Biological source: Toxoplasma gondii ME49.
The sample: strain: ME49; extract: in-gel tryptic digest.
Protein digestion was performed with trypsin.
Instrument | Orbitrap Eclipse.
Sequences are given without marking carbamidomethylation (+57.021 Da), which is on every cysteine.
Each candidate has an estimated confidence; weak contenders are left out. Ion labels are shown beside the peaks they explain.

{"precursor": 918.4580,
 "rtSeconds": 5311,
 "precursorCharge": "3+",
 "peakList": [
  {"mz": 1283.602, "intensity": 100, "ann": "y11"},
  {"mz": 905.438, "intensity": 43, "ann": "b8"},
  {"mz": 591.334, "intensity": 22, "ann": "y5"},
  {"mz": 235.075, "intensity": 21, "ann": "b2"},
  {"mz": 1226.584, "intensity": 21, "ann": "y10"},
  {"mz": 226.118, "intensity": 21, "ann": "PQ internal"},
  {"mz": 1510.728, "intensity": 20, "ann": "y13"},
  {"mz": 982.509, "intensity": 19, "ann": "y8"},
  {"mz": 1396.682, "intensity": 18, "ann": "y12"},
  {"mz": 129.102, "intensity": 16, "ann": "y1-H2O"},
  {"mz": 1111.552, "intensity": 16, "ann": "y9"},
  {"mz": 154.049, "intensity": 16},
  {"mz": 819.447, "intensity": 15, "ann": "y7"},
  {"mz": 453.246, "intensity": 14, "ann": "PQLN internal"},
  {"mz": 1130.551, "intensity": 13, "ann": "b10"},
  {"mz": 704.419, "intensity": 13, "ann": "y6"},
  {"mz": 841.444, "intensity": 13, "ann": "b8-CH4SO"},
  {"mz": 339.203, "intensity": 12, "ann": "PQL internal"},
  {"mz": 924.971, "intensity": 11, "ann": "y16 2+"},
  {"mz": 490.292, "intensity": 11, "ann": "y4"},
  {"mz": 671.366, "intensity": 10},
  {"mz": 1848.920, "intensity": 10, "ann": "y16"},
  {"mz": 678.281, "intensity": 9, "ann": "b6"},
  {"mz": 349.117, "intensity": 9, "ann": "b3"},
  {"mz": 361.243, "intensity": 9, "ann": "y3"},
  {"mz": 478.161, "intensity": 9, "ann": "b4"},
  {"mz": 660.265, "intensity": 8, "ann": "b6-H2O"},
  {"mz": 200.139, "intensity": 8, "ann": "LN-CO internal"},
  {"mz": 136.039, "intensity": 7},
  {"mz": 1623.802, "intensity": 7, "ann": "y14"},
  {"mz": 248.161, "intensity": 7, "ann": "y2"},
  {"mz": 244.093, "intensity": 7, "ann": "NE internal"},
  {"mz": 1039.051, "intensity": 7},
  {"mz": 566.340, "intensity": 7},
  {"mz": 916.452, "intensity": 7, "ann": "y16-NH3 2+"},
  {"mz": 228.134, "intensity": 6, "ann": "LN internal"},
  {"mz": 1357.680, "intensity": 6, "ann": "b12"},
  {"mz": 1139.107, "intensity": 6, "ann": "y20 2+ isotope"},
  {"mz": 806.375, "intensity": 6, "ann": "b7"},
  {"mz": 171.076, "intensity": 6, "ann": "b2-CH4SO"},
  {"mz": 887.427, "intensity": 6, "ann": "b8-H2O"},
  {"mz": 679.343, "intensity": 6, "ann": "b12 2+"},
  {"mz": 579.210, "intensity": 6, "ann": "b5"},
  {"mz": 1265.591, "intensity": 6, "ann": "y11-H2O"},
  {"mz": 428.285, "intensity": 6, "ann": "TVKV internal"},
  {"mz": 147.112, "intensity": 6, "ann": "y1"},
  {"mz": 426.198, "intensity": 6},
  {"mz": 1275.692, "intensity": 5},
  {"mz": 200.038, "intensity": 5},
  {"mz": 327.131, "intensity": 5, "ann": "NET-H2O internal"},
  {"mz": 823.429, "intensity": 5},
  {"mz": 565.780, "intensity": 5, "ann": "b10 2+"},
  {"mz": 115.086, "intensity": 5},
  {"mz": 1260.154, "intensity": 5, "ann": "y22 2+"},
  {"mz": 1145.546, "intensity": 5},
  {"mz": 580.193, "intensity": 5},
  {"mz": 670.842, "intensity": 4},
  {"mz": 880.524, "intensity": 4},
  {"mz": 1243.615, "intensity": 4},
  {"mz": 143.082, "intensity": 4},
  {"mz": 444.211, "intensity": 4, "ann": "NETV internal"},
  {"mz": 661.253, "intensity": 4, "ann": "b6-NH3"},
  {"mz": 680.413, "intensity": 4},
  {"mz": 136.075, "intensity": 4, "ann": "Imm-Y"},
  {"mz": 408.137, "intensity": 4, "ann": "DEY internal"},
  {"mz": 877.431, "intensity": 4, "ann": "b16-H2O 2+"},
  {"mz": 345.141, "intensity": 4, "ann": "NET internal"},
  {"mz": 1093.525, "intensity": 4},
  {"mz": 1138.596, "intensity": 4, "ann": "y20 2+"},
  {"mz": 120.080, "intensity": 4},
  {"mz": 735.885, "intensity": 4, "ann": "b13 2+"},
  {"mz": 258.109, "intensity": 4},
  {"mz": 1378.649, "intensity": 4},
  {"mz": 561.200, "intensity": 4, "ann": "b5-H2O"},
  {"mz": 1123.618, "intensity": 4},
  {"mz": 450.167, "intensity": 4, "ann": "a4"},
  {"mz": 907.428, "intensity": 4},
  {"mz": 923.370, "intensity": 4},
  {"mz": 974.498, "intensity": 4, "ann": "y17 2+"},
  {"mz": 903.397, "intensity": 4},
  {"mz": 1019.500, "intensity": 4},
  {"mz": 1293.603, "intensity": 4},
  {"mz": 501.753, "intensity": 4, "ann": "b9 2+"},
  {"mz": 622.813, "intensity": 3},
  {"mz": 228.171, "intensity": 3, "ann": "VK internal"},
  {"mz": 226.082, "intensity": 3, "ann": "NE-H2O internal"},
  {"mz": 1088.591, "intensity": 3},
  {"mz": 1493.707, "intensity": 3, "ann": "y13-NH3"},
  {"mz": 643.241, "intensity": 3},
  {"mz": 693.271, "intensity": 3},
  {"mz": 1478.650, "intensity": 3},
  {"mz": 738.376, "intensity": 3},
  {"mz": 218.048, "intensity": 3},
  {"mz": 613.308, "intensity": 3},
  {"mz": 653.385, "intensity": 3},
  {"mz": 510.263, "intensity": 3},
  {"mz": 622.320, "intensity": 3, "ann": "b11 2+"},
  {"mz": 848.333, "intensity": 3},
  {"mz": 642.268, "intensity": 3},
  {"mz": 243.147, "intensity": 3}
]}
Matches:
  SM(ox)NETVKVPQLNIGDEYDITELTK, very high
PTMs: oxidation on M2 | Chemical formula: C118H193N29O44S | Monoisotopic mass: 2752.3477 Da | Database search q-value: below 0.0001 | Protein: Dihydrolipoamide acetyltransferase component of pyruvate dehydrogenase complex (TGME49_319920, A0A125YJJ9) | Taxon: Toxoplasma gondii | Observed mass: 2752.352 Da | Stretches of unproven order: S1-M2